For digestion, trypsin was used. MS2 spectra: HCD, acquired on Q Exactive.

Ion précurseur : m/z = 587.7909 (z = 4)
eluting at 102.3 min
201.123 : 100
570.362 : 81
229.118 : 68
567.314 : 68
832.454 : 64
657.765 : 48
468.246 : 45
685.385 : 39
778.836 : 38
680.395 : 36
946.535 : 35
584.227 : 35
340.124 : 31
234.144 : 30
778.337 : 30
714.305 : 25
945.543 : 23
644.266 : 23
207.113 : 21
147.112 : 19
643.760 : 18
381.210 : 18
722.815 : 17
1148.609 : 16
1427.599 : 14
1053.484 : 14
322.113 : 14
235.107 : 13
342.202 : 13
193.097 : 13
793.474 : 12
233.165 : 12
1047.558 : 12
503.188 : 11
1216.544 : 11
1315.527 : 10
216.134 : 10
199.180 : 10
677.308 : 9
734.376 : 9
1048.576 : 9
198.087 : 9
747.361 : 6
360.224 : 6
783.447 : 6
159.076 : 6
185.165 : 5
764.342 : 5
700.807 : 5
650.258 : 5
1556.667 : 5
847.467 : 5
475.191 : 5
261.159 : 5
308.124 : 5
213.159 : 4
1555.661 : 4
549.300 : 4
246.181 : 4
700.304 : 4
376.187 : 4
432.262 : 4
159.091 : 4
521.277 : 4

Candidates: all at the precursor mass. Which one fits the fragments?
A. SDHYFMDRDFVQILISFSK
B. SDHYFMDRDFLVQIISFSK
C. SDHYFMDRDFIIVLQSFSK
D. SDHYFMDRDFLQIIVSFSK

Option D. b and y ions matched in the spectrum: 9 for A, 11 for B, 11 for C and 16 for D.

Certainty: high, 99%
Assigned peaks:
147.112,y1
216.134,y2-H2O
234.144,y2
322.113,b3-H2O
340.124,b3
376.187,internal DFL
381.210,y3
468.246,y4
475.191,a4
503.188,b4
549.300,y5-H2O
567.314,y5
584.227,b9^2
650.258,b5
657.765,b10^2
680.395,y6
714.305,b11^2
778.337,b12^2
778.836,b12^2 isotope
793.474,y7
1427.599,b11
1555.661,b12
1556.667,b12 isotope
Another precursor seems to contribute: DLLFDPLGGVK/2 at m/z 587.33, with b2 229.118, y2 246.181, b3 342.202, y4 360.224, y6 570.362, y7 685.385, y8 832.454, y9 945.543